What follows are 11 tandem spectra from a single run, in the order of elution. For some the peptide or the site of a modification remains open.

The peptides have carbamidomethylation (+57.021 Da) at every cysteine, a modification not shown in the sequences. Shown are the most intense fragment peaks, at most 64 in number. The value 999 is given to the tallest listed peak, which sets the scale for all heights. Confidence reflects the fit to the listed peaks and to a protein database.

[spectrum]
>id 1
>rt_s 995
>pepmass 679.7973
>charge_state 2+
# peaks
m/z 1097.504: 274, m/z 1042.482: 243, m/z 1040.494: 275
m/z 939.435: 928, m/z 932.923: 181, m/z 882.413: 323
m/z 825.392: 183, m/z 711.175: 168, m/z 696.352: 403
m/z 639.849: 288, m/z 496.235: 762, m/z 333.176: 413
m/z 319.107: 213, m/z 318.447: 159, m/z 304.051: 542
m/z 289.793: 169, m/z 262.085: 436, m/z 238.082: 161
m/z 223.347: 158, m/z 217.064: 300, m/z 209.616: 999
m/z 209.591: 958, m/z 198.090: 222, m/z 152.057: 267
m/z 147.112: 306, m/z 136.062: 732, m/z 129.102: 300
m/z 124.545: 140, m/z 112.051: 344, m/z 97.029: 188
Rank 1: M[Oxidation]NGTGGESIYGEK
ID confidence: 0.99
Also possible: none in contention
Labelled peaks: 129.10 -> y1-H2O+, 147.11 -> y1+, 262.09 -> b2+, 319.11 -> b3+, 333.18 -> y3+, 496.24 -> y4+, 696.35 -> y6+, 825.39 -> y7+, 882.41 -> y8+, 939.44 -> y9+, 1040.49 -> y10+, 1097.50 -> y11+

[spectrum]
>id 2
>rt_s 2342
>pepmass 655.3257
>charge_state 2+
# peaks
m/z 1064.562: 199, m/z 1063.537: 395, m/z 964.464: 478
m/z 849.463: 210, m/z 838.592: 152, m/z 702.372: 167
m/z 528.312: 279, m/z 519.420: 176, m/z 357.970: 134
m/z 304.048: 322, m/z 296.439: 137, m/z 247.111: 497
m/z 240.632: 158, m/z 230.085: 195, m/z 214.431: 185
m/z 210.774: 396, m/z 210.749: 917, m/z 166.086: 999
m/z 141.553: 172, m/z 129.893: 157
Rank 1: VM[Oxidation]VDFSSPNVAK
ID confidence: 0.90
Also possible: none in contention
Labelled peaks: 247.11 -> b2+, 528.31 -> y5+, 702.37 -> y7+, 849.46 -> y8+, 964.46 -> y9+, 1063.54 -> y10+

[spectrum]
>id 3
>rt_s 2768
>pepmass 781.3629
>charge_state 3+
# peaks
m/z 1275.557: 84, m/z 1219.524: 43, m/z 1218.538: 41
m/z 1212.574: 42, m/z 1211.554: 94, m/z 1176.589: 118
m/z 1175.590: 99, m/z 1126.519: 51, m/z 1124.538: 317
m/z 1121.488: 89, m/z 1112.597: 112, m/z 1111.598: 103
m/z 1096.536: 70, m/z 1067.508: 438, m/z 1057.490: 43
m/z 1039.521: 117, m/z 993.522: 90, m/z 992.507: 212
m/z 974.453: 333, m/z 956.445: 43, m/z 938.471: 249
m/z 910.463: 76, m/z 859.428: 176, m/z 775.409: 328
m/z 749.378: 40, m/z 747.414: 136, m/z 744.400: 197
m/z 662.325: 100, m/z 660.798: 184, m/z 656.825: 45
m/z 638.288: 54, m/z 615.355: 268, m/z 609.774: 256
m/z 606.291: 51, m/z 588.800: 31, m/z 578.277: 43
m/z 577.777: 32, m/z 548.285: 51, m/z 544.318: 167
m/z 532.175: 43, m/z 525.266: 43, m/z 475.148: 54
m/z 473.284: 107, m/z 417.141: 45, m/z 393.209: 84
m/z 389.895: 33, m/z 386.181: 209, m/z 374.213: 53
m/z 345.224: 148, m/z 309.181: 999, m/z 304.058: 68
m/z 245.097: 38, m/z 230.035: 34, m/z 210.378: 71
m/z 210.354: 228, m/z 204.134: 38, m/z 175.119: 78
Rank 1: YRVENLYEGPM[Oxidation]DDEAAQGIR
ID confidence: 0.99
Also possible: none in contention
Labelled peaks: 175.12 -> y1+, 245.10 -> int. PM[Oxidation], 345.22 -> y3+, 417.14 -> int. GPM[Oxidation]D, 473.28 -> y4+, 475.15 -> int. PM[Oxidation]DD, 544.32 -> y5+, 548.29 -> b4+, 577.78 -> y11-CH4SO++, 578.28 -> y11-CH4SO++ M+1, 609.77 -> y11++, 615.36 -> y6+, 638.29 -> y12++, 662.33 -> b5+, 744.40 -> y7+, 747.41 -> a6+, 775.41 -> b6+, 859.43 -> y8+, 938.47 -> b7+, 956.45 -> y9-H2O+, 974.45 -> y9+, 1039.52 -> a8+, 1057.49 -> y10-CH4SO+, 1067.51 -> b8+, 1096.54 -> a9+, 1121.49 -> y10+, 1124.54 -> b9+, 1218.54 -> y11+, 1275.56 -> y12+

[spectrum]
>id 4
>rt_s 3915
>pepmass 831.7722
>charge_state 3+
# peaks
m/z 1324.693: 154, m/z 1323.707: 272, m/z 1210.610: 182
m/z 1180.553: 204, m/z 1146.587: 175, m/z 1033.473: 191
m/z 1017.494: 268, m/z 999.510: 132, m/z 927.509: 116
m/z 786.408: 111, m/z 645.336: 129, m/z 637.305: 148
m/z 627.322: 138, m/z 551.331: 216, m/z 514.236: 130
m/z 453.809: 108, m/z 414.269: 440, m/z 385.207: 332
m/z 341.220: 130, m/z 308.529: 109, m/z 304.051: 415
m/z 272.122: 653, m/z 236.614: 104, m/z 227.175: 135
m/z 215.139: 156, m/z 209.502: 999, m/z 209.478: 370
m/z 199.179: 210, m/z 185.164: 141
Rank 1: GDVLITNDGATILNEM[Oxidation]AVVHPVAK
ID confidence: 0.90
Also possible: none in contention
Labelled peaks: 272.12 -> b3+, 385.21 -> b4+, 414.27 -> y4+, 551.33 -> y5+, 1210.61 -> y11+, 1323.71 -> y12+

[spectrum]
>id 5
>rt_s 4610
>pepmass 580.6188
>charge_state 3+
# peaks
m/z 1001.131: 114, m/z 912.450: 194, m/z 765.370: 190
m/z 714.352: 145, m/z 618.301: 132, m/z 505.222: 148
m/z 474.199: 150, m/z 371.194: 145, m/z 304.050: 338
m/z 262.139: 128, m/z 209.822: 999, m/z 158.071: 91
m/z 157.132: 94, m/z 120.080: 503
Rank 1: IAADVAASEFFLQDDK
ID confidence: 0.90
Also possible: none in contention
Labelled peaks: 120.08 -> imm F, 157.13 -> a2+, 262.14 -> y2+, 371.19 -> b4+, 505.22 -> y4+, 618.30 -> y5+, 765.37 -> y6+, 912.45 -> y7+

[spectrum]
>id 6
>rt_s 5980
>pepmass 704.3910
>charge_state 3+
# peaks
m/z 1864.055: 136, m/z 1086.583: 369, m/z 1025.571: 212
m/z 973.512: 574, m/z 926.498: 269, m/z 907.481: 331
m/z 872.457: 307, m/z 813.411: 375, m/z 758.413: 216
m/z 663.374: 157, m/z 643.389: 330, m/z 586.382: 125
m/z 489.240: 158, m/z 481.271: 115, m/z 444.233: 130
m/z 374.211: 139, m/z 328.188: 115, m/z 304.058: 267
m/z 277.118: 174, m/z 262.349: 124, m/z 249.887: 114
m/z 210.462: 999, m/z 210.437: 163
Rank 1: M[Oxidation]LLDPLGGIVLTNDGNAILR
ID confidence: 0.90
Also possible: none in contention
Labelled peaks: 374.21 -> b3+, 489.24 -> b4+, 643.39 -> y6+, 758.41 -> y7+, 813.41 -> b8+, 872.46 -> y8+, 926.50 -> b9+, 973.51 -> y9+, 1025.57 -> b10+, 1086.58 -> y10+

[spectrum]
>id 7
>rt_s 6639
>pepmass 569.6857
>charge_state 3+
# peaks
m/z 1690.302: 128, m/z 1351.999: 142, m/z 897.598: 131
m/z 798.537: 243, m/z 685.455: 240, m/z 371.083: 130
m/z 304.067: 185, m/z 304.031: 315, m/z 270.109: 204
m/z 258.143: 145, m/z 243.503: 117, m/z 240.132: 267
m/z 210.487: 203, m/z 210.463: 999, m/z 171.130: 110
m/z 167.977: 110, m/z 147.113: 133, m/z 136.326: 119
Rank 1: GSIVGPDLAVLNLVLVK
ID confidence: 0.90
Also possible: none in contention
Labelled peaks: 147.11 -> y1+, 240.13 -> b3-H2O+, 258.14 -> b3+, 270.11 -> int. GPD, 685.46 -> y6+, 798.54 -> y7+, 897.60 -> y8+

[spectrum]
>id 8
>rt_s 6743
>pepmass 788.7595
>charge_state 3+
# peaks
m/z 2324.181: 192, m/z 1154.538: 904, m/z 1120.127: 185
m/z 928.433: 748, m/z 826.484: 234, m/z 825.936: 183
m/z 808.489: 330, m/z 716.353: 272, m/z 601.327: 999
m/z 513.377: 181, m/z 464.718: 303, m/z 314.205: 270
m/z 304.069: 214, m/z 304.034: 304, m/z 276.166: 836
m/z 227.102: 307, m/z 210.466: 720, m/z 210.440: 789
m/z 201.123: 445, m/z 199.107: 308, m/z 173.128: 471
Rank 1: TVLLSIQALLSAPEPDDPLDTR
ID confidence: 0.90
Also possible: none in contention
Labelled peaks: 173.13 -> a2+, 199.11 -> int. PE-CO, 201.12 -> b2+, 227.10 -> int. PE, 276.17 -> y2+, 314.21 -> b3+, 464.72 -> y8++, 601.33 -> y5+, 716.35 -> y6+, 808.49 -> b8-H2O+, 928.43 -> y8+, 1154.54 -> y10+

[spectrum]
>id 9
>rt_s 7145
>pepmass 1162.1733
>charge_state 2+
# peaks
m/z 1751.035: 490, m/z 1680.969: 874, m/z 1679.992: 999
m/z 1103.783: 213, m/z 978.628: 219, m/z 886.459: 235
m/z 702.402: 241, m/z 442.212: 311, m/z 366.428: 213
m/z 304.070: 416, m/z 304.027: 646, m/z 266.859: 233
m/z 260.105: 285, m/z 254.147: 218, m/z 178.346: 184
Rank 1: QMLSIAPTLAQQLLLVDEVLK
ID confidence: 0.60
Also possible: something unlisted (0.40)
Labelled peaks: 260.11 -> b2+, 442.21 -> b4-H2O+, 702.40 -> y6+, 1679.99 -> y15+, 1751.04 -> y16+

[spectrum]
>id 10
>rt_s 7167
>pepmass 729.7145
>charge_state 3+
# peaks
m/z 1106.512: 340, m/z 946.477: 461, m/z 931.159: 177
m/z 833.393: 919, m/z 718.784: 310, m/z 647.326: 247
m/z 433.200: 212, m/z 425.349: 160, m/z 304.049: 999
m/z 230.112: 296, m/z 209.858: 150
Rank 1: AALNEGLSVILCIGETLEER
ID confidence: 0.90
Also possible: none in contention
Labelled peaks: 433.20 -> y3+, 647.33 -> y5+, 833.39 -> y7+, 946.48 -> y8+, 1106.51 -> y9+

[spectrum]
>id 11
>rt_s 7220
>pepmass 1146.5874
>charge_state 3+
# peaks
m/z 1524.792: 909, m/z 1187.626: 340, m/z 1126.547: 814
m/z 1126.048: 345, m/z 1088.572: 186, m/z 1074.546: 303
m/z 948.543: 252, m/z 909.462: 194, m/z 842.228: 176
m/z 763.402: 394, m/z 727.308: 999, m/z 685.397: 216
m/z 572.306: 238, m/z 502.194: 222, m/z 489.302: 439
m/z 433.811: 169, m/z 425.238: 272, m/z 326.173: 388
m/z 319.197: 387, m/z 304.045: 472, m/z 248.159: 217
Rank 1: QGVFAPIDVFIPAGPTGMDPGSTSFFQALGIATK
ID confidence: 0.60
Also possible: something unlisted (0.40)
Labelled peaks: 248.16 -> y2+, 319.20 -> y3+, 425.24 -> int. PIDV, 489.30 -> y5+, 502.19 -> int. PTGMD, 572.31 -> int. PIDVF, 909.46 -> b9-H2O+, 948.54 -> y9+, 1074.55 -> b10+, 1126.05 -> y23++, 1126.55 -> y23++ M+1, 1187.63 -> b11+, 1524.79 -> y15+

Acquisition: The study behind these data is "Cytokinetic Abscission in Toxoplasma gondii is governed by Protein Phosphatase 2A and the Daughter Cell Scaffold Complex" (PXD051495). Organism: Toxoplasma gondii. Digestion enzyme: trypsin. Source instrument: Q Exactive HF.